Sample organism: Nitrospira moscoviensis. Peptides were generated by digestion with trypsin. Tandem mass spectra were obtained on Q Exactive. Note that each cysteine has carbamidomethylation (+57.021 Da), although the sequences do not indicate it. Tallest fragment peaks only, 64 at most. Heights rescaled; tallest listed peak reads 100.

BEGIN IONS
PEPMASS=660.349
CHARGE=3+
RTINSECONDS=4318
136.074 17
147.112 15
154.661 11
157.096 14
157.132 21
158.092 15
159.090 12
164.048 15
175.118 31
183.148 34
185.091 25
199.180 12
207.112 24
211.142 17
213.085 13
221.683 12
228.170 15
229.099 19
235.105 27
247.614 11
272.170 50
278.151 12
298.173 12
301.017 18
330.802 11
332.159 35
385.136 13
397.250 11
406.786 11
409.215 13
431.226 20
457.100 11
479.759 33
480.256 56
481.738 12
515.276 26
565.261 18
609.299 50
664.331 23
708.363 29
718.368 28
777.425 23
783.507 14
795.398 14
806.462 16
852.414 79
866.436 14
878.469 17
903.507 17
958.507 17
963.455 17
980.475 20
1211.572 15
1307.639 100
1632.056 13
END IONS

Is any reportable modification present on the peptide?
No modifications to list.

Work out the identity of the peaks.
- 175.118: y(1) +R
- 409.215: y(3) +YA
- 480.256: y(4) +A
- 609.299: y(5) +E
- 708.363: y(6) +V
- 795.398: y(7) +S
- 852.414: y(8) +G
- 980.475: y(9) +Q
- 1307.639: y(12) +PMV
- 718.368: y(13)++ +K
- 211.142: b(2) +LP
- 298.173: b(3) +S
- 158.092: y(1)-NH3
- 963.455: y(9)-NH3
- 481.738: y(9)-H2O++
- 183.148: a(2)
- 157.096: internal PS-CO
- 185.091: internal PS
- 207.112: internal SF-CO
- 228.170: internal VK
- 229.099: internal PM
- 235.105: internal SF
- 332.159: internal PSF
- 431.226: internal PSFV
- 136.074: immonium Y

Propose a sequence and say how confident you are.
{"LPSFVKPMVQGSVEAYAR": 0.99}